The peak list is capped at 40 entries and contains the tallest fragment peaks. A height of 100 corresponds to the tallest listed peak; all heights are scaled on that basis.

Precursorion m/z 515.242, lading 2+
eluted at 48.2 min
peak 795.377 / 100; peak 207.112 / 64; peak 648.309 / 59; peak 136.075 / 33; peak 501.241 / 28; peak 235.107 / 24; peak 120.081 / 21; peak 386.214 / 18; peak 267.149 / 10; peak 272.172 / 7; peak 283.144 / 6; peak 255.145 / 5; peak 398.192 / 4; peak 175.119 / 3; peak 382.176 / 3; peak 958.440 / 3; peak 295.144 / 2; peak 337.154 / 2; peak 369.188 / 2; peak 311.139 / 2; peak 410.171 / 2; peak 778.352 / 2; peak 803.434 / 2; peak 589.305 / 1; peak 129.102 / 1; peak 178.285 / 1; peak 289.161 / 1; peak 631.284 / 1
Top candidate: AYFFDNPR (confidence 99%)
PTMs: none; Intensity explained: 98%; Bonds covered: 7 of 7; From protein: Integral membrane protein GPR137C (GPR137C, Q8N3F9); Species: Homo sapiens; Measured neutral mass: 1028.469 Da; Residues the ladder does not order: none
Explained peaks:
  120.081 imm(F)
  136.075 imm(Y)
  175.119 y1
  207.112 a2
  235.107 b2
  255.145 y2-NH3
  267.149 int. FF-CO
  272.172 y2
  283.144 int. YF-CO
  295.144 int. FF
  311.139 int. YF
  369.188 y3-NH3
  382.176 b3
  386.214 y3
  398.192 y6++
  410.171 int. FFD
  501.241 y4
  631.284 y5-NH3
  648.309 y5
  778.352 y6-NH3
  795.377 y6
  958.440 y7

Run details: The sample under study is from Homo sapiens. The sample: strain: U2OS; material: cells; genotype: overexpression of TMEM55B-GFP; extract: GFP immunoprecipitation, gel bands. Proteins were proteolysed with trypsin. The mass spectrometer used was Orbitrap Fusion Lumos, with HCD as the fragmentation method.